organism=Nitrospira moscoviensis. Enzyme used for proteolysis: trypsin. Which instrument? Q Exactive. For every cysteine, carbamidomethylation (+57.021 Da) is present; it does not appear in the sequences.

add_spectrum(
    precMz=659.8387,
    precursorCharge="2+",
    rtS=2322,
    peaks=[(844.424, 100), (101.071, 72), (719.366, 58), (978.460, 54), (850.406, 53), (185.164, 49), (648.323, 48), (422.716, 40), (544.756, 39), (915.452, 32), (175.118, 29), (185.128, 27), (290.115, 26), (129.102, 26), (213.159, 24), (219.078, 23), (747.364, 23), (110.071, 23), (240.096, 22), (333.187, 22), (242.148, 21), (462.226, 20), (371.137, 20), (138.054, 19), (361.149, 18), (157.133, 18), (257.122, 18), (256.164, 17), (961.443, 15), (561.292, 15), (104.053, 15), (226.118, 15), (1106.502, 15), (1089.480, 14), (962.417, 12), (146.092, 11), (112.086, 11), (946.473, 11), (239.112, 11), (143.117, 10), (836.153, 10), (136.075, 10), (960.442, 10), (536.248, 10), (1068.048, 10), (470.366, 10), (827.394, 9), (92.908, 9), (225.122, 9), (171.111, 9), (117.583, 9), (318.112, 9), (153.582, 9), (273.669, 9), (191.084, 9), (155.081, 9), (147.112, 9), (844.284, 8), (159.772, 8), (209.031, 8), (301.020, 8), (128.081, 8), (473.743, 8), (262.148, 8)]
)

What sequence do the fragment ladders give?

At charge 2+, a precursor m/z of 659.8387 gives a neutral mass of 1317.663 Da.

y series, C-terminal end first, starting from the mass of water plus a proton (19.018):
y1 175.118: +156.100 = R
y2 262.148: +87.030 = S
y3 333.187: +71.039 = A
y4 462.226: +129.039 = E
y5 561.292: +99.066 = V
y6 648.323: +87.031 = S
y7 719.366: +71.043 = A
y8 850.406: +131.040 = M
y9 978.460: +128.054 = Q
y10 1106.502: +128.042 = Q
From the last y ion up to MH+: 212.17 = perhaps L/I + V (order unknown)

Combined: {212.17}QQMASVEASR. These steps give only the mass of each gap.

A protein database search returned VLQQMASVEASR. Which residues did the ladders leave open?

212.17: VL, 212.152 by calculation
Peptide mass: 1317.671 Da (calculated).

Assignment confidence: 99%
Interpreted peaks:
| m/z | ion |
|---|---|
| 101.071 | immonium Q |
| 104.053 | immonium M |
| 112.086 | immonium R-NH3 |
| 175.118 | y1+ |
| 185.164 | a2+ |
| 213.159 | b2+ |
| 262.148 | y2+ |
| 290.115 | internal MAS |
| 333.187 | y3+ |
| 462.226 | y4+ |
| 544.756 | y10-H2O++ |
| 561.292 | y5+ |
| 648.323 | y6+ |
| 719.366 | y7+ |
| 850.406 | y8+ |
| 960.442 | y9-H2O+ |
| 961.443 | y9-NH3+ |
| 978.460 | y9+ |
| 1089.480 | y10-NH3+ |
| 1106.502 | y10+ |